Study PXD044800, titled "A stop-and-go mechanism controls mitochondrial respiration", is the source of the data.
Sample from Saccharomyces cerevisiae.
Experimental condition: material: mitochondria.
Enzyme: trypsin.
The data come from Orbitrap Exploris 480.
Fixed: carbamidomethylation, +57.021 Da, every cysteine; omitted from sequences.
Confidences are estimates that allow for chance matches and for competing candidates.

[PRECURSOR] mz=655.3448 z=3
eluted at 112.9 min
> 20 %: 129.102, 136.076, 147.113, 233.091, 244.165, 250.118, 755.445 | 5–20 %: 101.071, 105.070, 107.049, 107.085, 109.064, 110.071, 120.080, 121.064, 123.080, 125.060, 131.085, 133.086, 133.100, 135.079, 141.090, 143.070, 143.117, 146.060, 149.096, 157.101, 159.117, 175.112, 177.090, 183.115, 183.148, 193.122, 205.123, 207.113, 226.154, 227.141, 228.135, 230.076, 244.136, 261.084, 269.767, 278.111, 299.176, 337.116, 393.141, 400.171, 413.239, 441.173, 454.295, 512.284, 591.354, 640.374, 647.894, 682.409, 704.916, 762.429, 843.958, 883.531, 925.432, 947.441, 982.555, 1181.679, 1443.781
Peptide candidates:
* NYYDNLAQVKPGFPIPK | secure
Theoretical neutral mass: 1963.0203 Da; Precursor error: -4.0 ppm; Intensity explained: 59%; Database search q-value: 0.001; Source protein: Uncharacterized mitochondrial outer membrane protein YDR381C-A (YDR381C-A, Q3E6R5); Location: 53-69; Species: Saccharomyces cerevisiae; Observed mass: 1963.013 Da
Labelled peaks: y1 (147.11); y2 (244.17); y4 (454.30); y7 (755.45); y8 (883.53); y11^2 (591.35); y12^2 (647.89); y13^2 (704.92); y14^2 (762.43); y15^2 (843.96); b2 (278.11); b3 (441.17); y1-H2O (129.10); y2-H2O (226.15); y2-NH3 (227.14); b2-NH3 (261.08); a2 (250.12); internal NL (228.14); internal DN (230.08); internal YDN (393.14); internal PGFPI (512.28); imm. Q (101.07); imm. F (120.08); imm. Y (136.08)